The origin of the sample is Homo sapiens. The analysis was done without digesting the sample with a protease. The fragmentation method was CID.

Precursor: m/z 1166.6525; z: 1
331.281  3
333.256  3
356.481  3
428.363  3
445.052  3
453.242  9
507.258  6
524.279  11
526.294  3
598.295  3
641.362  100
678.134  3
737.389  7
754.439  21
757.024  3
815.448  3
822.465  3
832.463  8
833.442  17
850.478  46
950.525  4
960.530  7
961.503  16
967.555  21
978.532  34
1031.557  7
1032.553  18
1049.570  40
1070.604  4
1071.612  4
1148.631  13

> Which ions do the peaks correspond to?
641.362: y6; 754.439: y7; 967.555: y10; 526.294: b6; 737.389: b8; 850.478: b9; 978.532: b10; 1049.570: b11; 950.525: y10-NH3; 832.463: b9-H2O; 833.442: b9-NH3; 960.530: b10-H2O; 961.503: b10-NH3; 1031.557: b11-H2O; 1032.553: b11-NH3; 1148.631: parent-H2O; 453.242: int(PNIQ); 524.279: int(PNIQA)

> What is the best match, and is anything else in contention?
AQGGVLPNIQAV [firm, 99%]

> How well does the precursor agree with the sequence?
The theoretical value, m/z 1166.6528, yields a relative error of -0.3 ppm.

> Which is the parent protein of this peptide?
Histone H2A type 1-A (H2AC1, Q96QV6), residues 104 to 115; it is shared, with other genes numbering 12.

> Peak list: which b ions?
b6, b8, b9, b10 and b11.